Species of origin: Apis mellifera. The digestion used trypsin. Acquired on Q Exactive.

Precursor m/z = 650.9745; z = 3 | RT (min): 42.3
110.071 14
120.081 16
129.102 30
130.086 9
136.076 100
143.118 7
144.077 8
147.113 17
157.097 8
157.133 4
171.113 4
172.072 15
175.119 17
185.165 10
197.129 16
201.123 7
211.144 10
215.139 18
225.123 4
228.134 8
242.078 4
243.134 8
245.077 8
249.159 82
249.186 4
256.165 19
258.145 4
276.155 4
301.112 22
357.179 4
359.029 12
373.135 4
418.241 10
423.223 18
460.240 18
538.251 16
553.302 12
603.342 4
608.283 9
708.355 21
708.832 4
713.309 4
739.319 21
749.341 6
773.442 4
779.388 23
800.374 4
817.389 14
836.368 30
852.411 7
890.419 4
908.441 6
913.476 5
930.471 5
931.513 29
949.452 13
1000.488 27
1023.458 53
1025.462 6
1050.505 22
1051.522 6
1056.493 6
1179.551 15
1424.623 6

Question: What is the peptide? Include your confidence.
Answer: NGEILNMETLSSEDKDR, 99%

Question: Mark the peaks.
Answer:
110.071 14 unassigned
120.081 16 unassigned
129.102 30 unassigned
130.086 9 unassigned
136.076 100 unassigned
143.118 7 unassigned
144.077 8 a2
147.113 17 unassigned
157.097 8 unassigned
157.133 4 unassigned
171.113 4 unassigned
172.072 15 b2
175.119 17 y1
185.165 10 unassigned
197.129 16 unassigned
201.123 7 unassigned
211.144 10 unassigned
215.139 18 unassigned
225.123 4 unassigned
228.134 8 unassigned
242.078 4 unassigned
243.134 8 unassigned
245.077 8 unassigned
249.159 82 unassigned
249.186 4 unassigned
256.165 19 unassigned
258.145 4 unassigned
276.155 4 unassigned
301.112 22 b3
357.179 4 unassigned
359.029 12 unassigned
373.135 4 unassigned
418.241 10 y3
423.223 18 unassigned
460.240 18 unassigned
538.251 16 unassigned
553.302 12 unassigned
603.342 4 unassigned
608.283 9 unassigned
708.355 21 unassigned
708.832 4 unassigned
713.309 4 unassigned
739.319 21 unassigned
749.341 6 y6
773.442 4 unassigned
779.388 23 unassigned
800.374 4 unassigned
817.389 14 y14-NH3²⁺
836.368 30 y7
852.411 7 unassigned
890.419 4 y15²⁺
908.441 6 unassigned
913.476 5 unassigned
930.471 5 unassigned
931.513 29 unassigned
949.452 13 y8
1000.488 27 unassigned
1023.458 53 unassigned
1025.462 6 unassigned
1050.505 22 y9
1051.522 6 unassigned
1056.493 6 unassigned
1179.551 15 y10
1424.623 6 y12

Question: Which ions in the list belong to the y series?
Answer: y1, y3, y6, y7, y8, y9, y10, y12 and y15.

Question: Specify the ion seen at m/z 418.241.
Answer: m/z 418.241: y3, the last 3 residues (KDR), charge 1+.

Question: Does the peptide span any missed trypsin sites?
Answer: The count is 1, after K15.